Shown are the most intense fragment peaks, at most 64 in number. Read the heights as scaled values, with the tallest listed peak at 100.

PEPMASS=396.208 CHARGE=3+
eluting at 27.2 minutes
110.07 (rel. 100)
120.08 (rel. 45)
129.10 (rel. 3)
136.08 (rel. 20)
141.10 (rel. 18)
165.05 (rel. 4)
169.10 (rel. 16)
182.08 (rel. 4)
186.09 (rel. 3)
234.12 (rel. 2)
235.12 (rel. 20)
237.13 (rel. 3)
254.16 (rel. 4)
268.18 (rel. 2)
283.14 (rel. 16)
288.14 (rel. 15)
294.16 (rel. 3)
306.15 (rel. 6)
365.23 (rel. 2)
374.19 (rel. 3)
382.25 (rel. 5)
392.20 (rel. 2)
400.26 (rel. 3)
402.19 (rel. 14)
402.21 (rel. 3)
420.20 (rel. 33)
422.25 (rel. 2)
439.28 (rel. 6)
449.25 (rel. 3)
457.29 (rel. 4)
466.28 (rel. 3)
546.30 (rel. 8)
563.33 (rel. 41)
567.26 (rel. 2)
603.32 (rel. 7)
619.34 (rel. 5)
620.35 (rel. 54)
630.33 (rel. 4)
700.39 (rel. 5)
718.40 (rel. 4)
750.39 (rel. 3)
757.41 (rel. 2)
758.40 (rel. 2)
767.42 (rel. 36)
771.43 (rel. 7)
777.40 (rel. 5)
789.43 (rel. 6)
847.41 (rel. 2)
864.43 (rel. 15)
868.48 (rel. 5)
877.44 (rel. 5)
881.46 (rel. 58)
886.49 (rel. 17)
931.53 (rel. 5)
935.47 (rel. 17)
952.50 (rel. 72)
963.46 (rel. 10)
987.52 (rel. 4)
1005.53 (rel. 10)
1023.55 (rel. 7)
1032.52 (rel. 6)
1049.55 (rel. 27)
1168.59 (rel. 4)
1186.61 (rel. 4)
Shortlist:
#1 HPANFGPRKY (99%)
Calculated monoisotopic mass: 1185.6043 Da; Explained intensity: 85%; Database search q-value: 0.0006; Measured neutral mass: 1185.602 Da
Matched peaks: H immonium (110.07), F immonium (120.08), Y immonium (136.08), PA-CO internal (141.10), PA internal (169.10), y1 (182.08), AN internal (186.09), b2 (235.12), PR internal (254.16), PAN internal (283.14), b3-H2O (288.14), b3 (306.15), PRK internal (382.25), a4 (392.20), b4-H2O (402.19), b4 (420.20), GPRK internal (439.28), y3-NH3 (449.25), y3 (466.28), y4-NH3 (546.30), y4 (563.33), b5 (567.26), y5-NH3 (603.32), y5 (620.35), y6-NH3 (750.39), y6 (767.42), y7-NH3 (864.43), b8 (877.44), y7 (881.46), y8-NH3 (935.47), y8 (952.50), b9-H2O (987.52), b9 (1005.53), y9-NH3 (1032.52), y9 (1049.55), precursor (1186.61)

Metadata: Conditions of this sample: organism: Homo sapiens infected with Mycobacterium bovis BCG; strain: THP-1; material: macrophage-like cells (PMA-differentiated); treatment: infection with BCG-GFP; extract: HLA class I-bound peptides (W6/32 immunoprecipitation); fraction: pooled even HPLC fractions. The peptides were analyzed without enzymatic digestion. Mass spectrometer: Orbitrap Fusion Lumos.